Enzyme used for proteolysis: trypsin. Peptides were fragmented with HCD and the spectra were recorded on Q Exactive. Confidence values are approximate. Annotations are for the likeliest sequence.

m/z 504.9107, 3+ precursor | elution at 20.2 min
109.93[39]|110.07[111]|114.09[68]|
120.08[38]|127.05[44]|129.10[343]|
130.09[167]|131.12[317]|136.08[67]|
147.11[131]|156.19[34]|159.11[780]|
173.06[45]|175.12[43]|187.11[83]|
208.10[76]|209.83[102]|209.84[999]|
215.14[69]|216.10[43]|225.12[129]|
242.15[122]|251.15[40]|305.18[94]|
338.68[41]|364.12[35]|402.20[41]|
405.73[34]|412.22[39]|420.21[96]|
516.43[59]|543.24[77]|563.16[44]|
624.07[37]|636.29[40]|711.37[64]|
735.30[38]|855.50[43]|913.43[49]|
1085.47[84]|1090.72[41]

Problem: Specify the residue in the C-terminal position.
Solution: Lysine, symbol K.

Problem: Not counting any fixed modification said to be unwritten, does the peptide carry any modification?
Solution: No.

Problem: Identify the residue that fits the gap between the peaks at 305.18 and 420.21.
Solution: The peaks are 115.03 apart, matching aspartate (D) with residue mass 115.03.

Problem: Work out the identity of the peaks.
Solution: y1-H2O 129.10, y1-NH3 130.09, imm(Y) 136.08, y1 147.11, b2-NH3 225.12, b2 242.15, y3 305.18, y4-H2O 402.20, y4 420.21, y10²⁺ 543.24, y12²⁺ 636.29, y6 711.37, y8 913.43, y10 1085.47

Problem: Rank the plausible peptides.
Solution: LQSVGDDSYKDSAK (99%)

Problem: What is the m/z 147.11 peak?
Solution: At m/z 147.11: y1, corresponding to the last residue (K), charge 1+.

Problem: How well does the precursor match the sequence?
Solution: Taking 504.9107 as the calculated m/z, the error equals -0.1 ppm.

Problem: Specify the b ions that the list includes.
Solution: b2.